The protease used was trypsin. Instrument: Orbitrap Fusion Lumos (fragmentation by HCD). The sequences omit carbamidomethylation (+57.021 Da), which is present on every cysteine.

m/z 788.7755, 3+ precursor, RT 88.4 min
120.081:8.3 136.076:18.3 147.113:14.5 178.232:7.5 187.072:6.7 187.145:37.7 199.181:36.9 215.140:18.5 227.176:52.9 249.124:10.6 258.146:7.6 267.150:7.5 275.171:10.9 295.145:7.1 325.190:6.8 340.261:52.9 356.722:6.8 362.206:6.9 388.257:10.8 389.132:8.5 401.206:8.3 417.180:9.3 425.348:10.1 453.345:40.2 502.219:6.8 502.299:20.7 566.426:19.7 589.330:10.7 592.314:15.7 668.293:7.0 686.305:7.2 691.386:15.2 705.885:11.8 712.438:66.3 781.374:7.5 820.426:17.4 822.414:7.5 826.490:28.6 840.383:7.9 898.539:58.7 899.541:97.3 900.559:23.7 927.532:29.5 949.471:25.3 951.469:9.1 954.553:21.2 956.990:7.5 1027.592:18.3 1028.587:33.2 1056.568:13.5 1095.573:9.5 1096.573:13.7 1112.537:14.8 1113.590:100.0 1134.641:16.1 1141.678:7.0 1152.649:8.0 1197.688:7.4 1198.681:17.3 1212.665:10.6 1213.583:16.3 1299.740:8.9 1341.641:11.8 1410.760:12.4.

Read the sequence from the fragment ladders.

Precursor m/z 788.7755 at 3+ works out to 2363.305 Da neutral mass.

y ladder as read from the C-terminus, with water plus a proton (19.018) as the base:
y1 147.113: +128.095 = K
y2 275.171: +128.058 = Q
y3 388.257: +113.086 = L/I
y4 502.299: +114.042 = N
y6 712.438: +210.139 = possibly L/I + P
y7 826.490: +114.052 = N
y8 927.532: +101.042 = T
y9 1056.568: +129.036 = E
y10 1113.590: +57.022 = G
y11 1212.665: +99.075 = V
y13 1410.760: +198.095 = possibly P + T
From the last y ion up to MH+: 953.55 = an unread stretch

b ions, from the N-terminus, starting at a proton (1.007):
b2 227.176: +226.169 = maybe L/I + L/I
b3 340.261: +113.085 = L/I
b4 453.345: +113.084 = L/I
b5 566.426: +113.081 = L/I
b 954.553: +388.127 = an unread stretch
b 1152.649: +198.096 = possibly P + T

What the steps support is [gap 226.169]LLL[gap 388.127][gap 198.096]VGETN[gap 210.139]NLQK; they leave the rest open. Mass does not tell L from I, so L stands for either.

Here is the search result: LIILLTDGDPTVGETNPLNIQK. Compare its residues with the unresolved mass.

- LI: calculated 226.168, observed 226.169
- TDGD: calculated 388.123, observed 388.127
- PT: calculated 198.100, observed 198.096
- PL: calculated 210.137, observed 210.139
The whole peptide comes to 2363.295 Da, against 2363.305 measured.

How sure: near certain, 99%
What each peak is: {"y1": 147.113, "internal GE": 187.072, "internal LT-CO": 187.145, "a2": 199.181, "internal LT": 215.140, "b2": 227.176, "y2-NH3": 258.146, "y2": 275.171, "internal NPL": 325.190, "b3": 340.261, "y6++": 356.722, "y3": 388.257, "internal TDGD": 389.132, "a4": 425.348, "b4": 453.345, "y4": 502.299, "b5": 566.426, "y13++": 705.885, "y6": 712.438, "y7": 826.490, "y8": 927.532, "b9": 954.553, "y9": 1056.568, "y10-H2O": 1095.573, "y10-NH3": 1096.573, "y10": 1113.590, "b11-H2O": 1134.641, "b11": 1152.649, "y11": 1212.665, "y13": 1410.760}